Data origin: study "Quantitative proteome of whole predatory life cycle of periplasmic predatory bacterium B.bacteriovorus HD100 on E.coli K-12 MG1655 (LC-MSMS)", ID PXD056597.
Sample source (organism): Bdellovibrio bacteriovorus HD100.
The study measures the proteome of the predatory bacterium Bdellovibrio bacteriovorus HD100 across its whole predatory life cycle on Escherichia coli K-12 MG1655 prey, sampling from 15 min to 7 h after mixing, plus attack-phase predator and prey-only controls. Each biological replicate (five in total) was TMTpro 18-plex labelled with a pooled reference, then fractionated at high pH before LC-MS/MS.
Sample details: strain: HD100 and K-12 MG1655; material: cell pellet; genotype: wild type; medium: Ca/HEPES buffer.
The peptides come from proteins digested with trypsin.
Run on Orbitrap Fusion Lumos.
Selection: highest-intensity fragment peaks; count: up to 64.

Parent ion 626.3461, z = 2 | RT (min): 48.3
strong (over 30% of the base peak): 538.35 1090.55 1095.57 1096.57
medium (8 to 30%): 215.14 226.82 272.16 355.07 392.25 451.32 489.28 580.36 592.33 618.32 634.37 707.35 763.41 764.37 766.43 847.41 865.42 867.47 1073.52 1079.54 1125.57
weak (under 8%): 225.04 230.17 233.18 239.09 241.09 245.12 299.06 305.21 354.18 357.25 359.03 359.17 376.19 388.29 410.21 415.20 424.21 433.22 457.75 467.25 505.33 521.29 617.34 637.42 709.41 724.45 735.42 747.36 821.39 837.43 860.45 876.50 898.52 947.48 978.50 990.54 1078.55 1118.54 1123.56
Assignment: [TMTpro]-SLEELNSR
P(correct): 99%
Lower-ranked matches: n/a
Modified residues: a TMTpro tag on the N-terminus
Share of listed intensity explained: 18%
Cleavages seen: 6 of 7
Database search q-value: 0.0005
From protein: MOSC domain-containing protein (Bd2347, Q6MKP1)
Order not shown by the fragments: S7-R8
Peak assignments:
y2-NH3 245.12
cleaved tag 305.21
y3-NH3 359.17
y3 376.19
b1 392.25
y4 489.28
b2 505.33
precursor-H2O 2+ 617.34
y5 618.32
b3 634.37
a4 735.42
y6 747.36
b4 763.41
y7 860.45
b5 876.50
b6 990.54